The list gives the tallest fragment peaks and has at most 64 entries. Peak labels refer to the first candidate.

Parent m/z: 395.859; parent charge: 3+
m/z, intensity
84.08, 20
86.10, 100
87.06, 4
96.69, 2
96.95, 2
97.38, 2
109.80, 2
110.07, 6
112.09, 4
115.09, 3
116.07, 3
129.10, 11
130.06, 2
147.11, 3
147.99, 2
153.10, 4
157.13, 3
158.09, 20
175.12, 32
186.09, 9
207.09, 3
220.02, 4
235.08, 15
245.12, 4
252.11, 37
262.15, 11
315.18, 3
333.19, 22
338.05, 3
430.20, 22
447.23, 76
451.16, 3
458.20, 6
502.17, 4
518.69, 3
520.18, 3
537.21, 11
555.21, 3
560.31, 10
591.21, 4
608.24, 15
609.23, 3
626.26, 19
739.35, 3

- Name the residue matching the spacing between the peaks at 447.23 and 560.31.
  The residue matching the gap of 113.08 is leucine or isoleucine (L/I), residue mass 113.08.

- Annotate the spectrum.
  y1 = 175.12, y2 = 262.15, y3 = 333.19, y4 = 447.23, y5 = 560.31, b2 = 252.11, b5 = 555.21, b6 = 626.26, b7 = 739.35, y1-NH3 = 158.09, y2-NH3 = 245.12, y3-H2O = 315.18, y4-NH3 = 430.20, b2-NH3 = 235.08, b4-NH3 = 451.16, b5-H2O = 537.21, b6-H2O = 608.24, b6-NH3 = 609.23, a1 = 87.06, internal-NA = 186.09, imm(L/I) = 86.10, imm(H) = 110.07, imm(R-NH3) = 112.09

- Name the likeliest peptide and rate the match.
  NHN[Deamidated]TSAINASR (98%)

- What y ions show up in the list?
  y1, y2, y3, y4 and y5.

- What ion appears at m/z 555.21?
  m/z 555.21 is b5: the first 5 residues (NHNTS), charge 1+.

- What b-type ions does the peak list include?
  b2, b5, b6 and b7.